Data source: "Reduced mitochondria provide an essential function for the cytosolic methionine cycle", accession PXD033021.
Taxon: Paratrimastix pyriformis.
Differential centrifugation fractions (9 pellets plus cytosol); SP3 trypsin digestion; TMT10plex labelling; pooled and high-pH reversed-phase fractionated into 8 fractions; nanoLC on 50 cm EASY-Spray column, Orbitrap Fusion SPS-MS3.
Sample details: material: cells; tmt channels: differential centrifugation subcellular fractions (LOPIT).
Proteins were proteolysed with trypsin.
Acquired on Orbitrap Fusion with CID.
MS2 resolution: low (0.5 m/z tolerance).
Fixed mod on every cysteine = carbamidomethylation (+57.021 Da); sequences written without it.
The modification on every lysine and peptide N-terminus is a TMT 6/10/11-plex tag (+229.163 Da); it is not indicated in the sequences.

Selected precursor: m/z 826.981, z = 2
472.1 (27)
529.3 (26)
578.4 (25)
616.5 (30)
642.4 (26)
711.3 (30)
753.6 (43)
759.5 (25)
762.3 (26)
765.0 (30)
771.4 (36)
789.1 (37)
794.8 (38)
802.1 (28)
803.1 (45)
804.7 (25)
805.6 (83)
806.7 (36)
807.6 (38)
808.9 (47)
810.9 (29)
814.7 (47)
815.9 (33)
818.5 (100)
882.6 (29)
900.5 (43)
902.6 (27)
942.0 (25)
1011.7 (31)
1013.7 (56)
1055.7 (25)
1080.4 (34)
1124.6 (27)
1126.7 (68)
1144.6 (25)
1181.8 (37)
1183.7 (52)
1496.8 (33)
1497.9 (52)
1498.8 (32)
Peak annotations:
753.6  y7+
882.6  y8+ +E
1011.7  y9+ +E
1124.6  y10+ +I
1181.8  y11+ +G
472.1  b3+ +GNA
529.3  b4+ +G
642.4  b5+ +I
771.4  b6+ +E
900.5  b7+ +E
1013.7  b8+ +L
1126.7  b9+ +L
1183.7  b10+ +G
Best candidate: GNAGIEELLGPVVR, probability 0.99
PTMs: only the fixed ones | Molecular formula: C70[13C]4H126N19[15N]O22 | Calculated mass: 1651.9460 Da | Intensity explained: 33% | Backbone bonds with an ion: 8 of 13 | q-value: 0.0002 | From protein: U6 snRNA phosphodiesterase 1 (PAPYR_1462, A0ABQ8UYI0) | Residues: 25-38 | Protein's organism: Paratrimastix pyriformis | Stretches of unproven order: G1-A3, P11-R14